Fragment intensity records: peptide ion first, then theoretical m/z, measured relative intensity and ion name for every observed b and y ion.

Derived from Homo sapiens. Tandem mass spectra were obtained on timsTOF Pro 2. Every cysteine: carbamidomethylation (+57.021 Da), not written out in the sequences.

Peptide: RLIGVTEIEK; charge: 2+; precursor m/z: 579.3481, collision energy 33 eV
276.155:69% "y_2+"
440.298:51% "b_4+"
769.457:54% "b_7+"
775.420:25% "y_7+"
882.541:100% "b_8+"

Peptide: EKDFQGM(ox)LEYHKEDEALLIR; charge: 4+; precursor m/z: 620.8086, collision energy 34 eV
401.287:58% "y_3+"
514.371:100% "y_4+"
585.408:49% "y_5+"
629.276:35% "b_10++"
693.872:99% "y_11++"
714.451:32% "y_6+"
758.394:82% "y_12++"
814.936:77% "y_13++"
852.356:53% "b_7+"
958.520:54% "y_8+"
1086.615:95% "y_9+"

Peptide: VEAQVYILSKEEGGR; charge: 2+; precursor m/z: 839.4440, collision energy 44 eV
229.118:53% "b_2+"
289.162:48% "y_3+"
300.155:76% "b_3+"
428.214:54% "b_4+"
527.282:47% "b_5+"
547.247:47% "y_5+"
675.342:58% "y_6+"
690.346:49% "b_6+"
762.374:100% "y_7+"
803.430:34% "b_7+"
875.458:70% "y_8+"
916.514:48% "b_8+"
988.542:66% "y_9+"
1131.641:27% "b_10+"
1151.605:47% "y_10+"
1250.674:43% "y_11+"
1260.683:28% "b_11+"
1378.733:16% "y_12+"
1389.726:31% "b_12+"
1449.770:27% "y_13+"